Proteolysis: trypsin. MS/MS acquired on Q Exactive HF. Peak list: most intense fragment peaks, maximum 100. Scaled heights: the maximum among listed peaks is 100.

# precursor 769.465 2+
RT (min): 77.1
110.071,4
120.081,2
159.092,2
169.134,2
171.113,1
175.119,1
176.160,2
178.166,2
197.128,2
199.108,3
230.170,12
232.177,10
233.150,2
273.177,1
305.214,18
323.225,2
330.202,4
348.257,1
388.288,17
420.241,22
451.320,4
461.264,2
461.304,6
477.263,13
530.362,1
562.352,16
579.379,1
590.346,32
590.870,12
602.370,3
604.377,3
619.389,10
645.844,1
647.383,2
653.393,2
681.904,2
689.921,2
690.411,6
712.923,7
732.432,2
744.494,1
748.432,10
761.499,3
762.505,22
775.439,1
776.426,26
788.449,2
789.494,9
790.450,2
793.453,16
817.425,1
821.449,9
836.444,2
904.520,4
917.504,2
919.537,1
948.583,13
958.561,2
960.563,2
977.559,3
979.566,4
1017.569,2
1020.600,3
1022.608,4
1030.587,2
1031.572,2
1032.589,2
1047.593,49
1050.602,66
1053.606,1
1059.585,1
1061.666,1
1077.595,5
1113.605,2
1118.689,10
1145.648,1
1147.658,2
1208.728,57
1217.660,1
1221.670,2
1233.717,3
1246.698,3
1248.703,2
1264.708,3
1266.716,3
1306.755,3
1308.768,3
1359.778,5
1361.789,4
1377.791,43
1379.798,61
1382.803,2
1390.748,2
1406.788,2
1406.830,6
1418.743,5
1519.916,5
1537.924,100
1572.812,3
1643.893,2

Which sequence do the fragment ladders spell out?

Neutral precursor mass: 1536.915 Da, from m/z 769.465 at charge 2+.

y series read C-terminus first; origin at water plus a proton (19.018):
y2 233.150: +214.132 = a gap, perhaps L/I + T
y3 330.202: +97.052 = P
y4 762.505: +432.303 = K(+304.21)
y5 948.583: +186.078 = W
y6 1061.666: +113.083 = L/I
y7 1118.689: +57.023 = G
MH+ - last y ion: 419.23 = D with the terminal +304.21

b-ion ladder, read starting at the N-terminus, from a single proton (1.007):
b1 420.241: +419.234 = D with the terminal +304.21
b2 477.263: +57.022 = G
b3 590.346: +113.083 = L/I
b4 776.426: +186.080 = W
b5 1208.728: +432.302 = K(+304.21)
b7 1406.830: +198.102 = a gap, perhaps P + T
Remainder from the last b ion to MH+ minus water: 113.08 = L/I

Joining the ladders at b 1406.830 and y 233.150: 101.05 = T

The peptide assignment is (+304.21)-DGIWK(+304.21)PTL, for which the calculated mass is 1536.916 Da. Telling L from I takes more than these masses.

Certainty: very strong, 99%
Peak assignments: 159.09 is imm W | 233.15 is y2 | 305.21 is intact tag | 330.20 is y3 | 420.24 is b1 | 477.26 is b2 | 562.35 is a3 | 590.35 is b3 | 653.39 is b6^2 | 744.49 is y4-18 | 748.43 is a4 | 762.51 is y4 | 776.43 is b4 | 789.49 is int(GIWK(+304.21)) | 948.58 is y5 | 1061.67 is y6 | 1118.69 is y7 | 1208.73 is b5 | 1406.83 is b7 | 1537.92 is precursor